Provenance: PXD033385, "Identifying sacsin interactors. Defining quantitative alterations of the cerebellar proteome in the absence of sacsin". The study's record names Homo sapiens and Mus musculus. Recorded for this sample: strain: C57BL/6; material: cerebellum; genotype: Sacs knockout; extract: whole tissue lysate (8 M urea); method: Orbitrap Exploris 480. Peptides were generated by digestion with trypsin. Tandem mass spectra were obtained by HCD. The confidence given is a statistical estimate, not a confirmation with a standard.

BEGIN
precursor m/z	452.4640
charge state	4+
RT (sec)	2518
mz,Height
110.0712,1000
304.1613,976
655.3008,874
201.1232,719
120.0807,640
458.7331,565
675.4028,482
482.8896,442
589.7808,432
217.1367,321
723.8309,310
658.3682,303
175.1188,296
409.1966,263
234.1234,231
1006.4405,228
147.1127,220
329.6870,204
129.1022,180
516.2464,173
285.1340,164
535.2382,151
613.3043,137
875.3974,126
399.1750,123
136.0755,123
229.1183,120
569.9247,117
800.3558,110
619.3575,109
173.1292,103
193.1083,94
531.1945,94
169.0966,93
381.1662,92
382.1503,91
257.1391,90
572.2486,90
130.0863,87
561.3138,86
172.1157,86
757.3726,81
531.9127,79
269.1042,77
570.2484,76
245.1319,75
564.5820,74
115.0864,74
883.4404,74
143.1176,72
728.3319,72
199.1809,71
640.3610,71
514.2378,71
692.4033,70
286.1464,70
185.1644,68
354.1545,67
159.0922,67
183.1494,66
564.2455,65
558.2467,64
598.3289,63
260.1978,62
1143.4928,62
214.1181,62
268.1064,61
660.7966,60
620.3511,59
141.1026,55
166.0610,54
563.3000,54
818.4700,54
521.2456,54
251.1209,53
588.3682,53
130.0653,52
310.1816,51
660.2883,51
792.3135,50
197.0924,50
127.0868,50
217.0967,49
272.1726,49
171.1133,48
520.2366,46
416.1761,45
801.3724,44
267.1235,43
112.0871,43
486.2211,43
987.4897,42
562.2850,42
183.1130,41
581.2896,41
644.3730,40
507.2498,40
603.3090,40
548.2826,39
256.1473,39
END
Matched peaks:
| m/z | ion |
|---|---|
| 110.0712 | imm. H |
| 304.1613 | y2+ |
| 655.3008 | y11++ |
| 120.0807 | imm. F |
| 458.7331 | y8++ |
| 482.8896 | y12+++ |
| 589.7808 | y10++ |
| 723.8309 | y12++ |
| 175.1188 | y1+ |
| 409.1966 | y7++ |
| 516.2464 | y9++ |
| 285.1340 | int FH |
| 399.1750 | int NFH |
| 569.9247 | y14+++ |
| 257.1391 | int FH-CO |
| 531.9127 | y13+++ |
| 269.1042 | int HM |
| 214.1181 | b2+ |
| 197.0924 | b2-NH3+ |
| 416.1761 | int FHM |
| 112.0871 | imm. R-NH3 |
Candidate: VNFHMFDVGGQRDER (confidence 0.99)
PTMs: none; Elemental formula: C77H115N25O24S; Precursor error: +0.1 ppm; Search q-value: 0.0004; Precursor neutral mass: 1805.827 Da; Order not shown by the fragments: G9-D13